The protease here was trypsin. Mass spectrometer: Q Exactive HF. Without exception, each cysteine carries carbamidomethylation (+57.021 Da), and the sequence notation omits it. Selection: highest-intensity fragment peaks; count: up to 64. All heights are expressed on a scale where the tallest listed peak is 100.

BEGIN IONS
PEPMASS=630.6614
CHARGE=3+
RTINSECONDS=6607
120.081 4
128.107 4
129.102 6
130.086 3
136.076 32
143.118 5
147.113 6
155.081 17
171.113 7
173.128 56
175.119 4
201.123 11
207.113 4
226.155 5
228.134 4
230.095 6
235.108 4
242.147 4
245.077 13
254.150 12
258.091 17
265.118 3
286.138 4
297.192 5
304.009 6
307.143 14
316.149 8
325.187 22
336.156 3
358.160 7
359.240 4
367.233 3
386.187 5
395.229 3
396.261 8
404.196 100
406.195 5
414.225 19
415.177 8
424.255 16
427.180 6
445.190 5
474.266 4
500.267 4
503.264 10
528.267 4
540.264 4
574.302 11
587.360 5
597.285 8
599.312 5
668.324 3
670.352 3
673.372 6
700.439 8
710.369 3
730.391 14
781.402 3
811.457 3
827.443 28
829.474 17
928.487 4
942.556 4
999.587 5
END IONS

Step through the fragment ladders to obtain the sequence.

The 3+ precursor at m/z 630.6614 corresponds to a neutral mass of 1888.962 Da.

y ladder (C-terminus first), start = water + proton (19.018):
y1 147.113: +128.095 = K
y2 307.143: +160.030 = C(+57.02)
y3 404.196: +97.053 = P
y4 503.264: +99.068 = V
y5 574.302: +71.038 = A
y6 673.372: +99.070 = V
y7 730.391: +57.019 = G
y8 827.443: +97.052 = P
y9 928.487: +101.044 = T
Last y -> MH+ (whole peptide): 961.48 = a gap, not read here

Stepping through the b ions from the N-terminus, beginning from a proton (1.007):
b2 201.123: +200.116 = perhaps L/I + S, or T + V (order unknown)
b3 316.149: +115.026 = D
b4 445.190: +129.041 = E

Joining the ladders at b 445.190 and y 928.487: 517.30 = a gap, not read here

Sequence with mass gaps: [200.116 Da]DE[517.30 Da]TPGVAVPCK.

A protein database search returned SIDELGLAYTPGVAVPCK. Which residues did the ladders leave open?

200.116: SI, 200.116 by calculation
517.30: LGLAY, 517.290 by calculation
The peptide's calculated mass is 1888.960 Da.

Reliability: 99%
Matched peaks: 129.10 = y1-18, 130.09 = y1-17, 136.08 = imm. Y, 143.12 = internal-LG-28, 147.11 = y1, 155.08 = internal-PG, 171.11 = internal-LG, 173.13 = a2, 201.12 = b2, 207.11 = internal-AY-28, 228.13 = internal-GVA, 230.10 = internal-PC-28, 235.11 = internal-AY, 242.15 = internal-GLA, 245.08 = internal-DE, 254.15 = internal-PGV, 258.09 = internal-PC, 265.12 = internal-YT, 307.14 = y2, 316.15 = b3, 325.19 = internal-PGVA, 336.16 = internal-AYT, 358.16 = internal-IDE, 367.23 = internal-VAVP, 386.19 = y3-18, 404.20 = y3, 414.23 = y8^2, 424.26 = internal-PGVAV, 427.18 = b4-18, 445.19 = b4, 503.26 = y4, 540.26 = b5-18, 574.30 = y5, 597.29 = b6-18, 673.37 = y6, 710.37 = b7-18, 730.39 = y7, 781.40 = b8-18, 827.44 = y8, 928.49 = y9